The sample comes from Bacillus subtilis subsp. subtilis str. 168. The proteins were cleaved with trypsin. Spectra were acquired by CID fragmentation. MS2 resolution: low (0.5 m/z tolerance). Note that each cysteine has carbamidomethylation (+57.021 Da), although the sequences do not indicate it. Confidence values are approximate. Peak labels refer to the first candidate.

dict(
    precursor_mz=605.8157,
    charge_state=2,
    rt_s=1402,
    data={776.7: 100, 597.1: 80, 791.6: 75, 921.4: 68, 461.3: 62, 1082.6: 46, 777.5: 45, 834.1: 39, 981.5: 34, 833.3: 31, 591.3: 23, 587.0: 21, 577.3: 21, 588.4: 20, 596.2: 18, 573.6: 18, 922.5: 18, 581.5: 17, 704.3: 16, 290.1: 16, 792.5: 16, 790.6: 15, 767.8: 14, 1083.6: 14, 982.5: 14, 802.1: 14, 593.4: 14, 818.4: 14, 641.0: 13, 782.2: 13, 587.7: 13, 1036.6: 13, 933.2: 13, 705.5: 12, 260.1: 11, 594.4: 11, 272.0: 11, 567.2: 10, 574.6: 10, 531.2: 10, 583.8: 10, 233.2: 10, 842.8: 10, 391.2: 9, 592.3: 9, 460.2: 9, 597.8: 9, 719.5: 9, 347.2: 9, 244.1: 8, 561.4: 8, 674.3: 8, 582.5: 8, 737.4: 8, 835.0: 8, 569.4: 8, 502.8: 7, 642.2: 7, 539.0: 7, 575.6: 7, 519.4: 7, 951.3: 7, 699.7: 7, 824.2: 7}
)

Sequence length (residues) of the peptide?
A total of 10 residues.

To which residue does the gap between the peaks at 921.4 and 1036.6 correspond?
Subtraction gives 115.2, which matches the residue mass of aspartate (D) (115.0).

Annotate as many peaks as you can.
| m/z | ion |
|---|---|
| 290.1 | y2 |
| 347.2 | y3 |
| 460.2 | y4 |
| 591.3 | y5 |
| 704.3 | y6 |
| 818.4 | y7 |
| 981.5 | y8 |
| 1082.6 | y9 |
| 921.4 | b8 |
| 461.3 | b8++ |
| 1036.6 | b9 |
| 597.1 | parent-H2O++ |
| 592.3 | y5 isotope |
| 922.5 | b8 isotope |
| 982.5 | y8 isotope |
| 1083.6 | y9 isotope |

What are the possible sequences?
KTYNLMIGDR
Est. probability: 99%

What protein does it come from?
Cell shape-determining protein MreB (mreB, Q01465), residues 197 to 206.

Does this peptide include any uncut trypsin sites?
missed=1; after K1.

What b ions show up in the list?
b8 and b9.

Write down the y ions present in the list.
y2, y3, y4, y5, y6, y7, y8 and y9.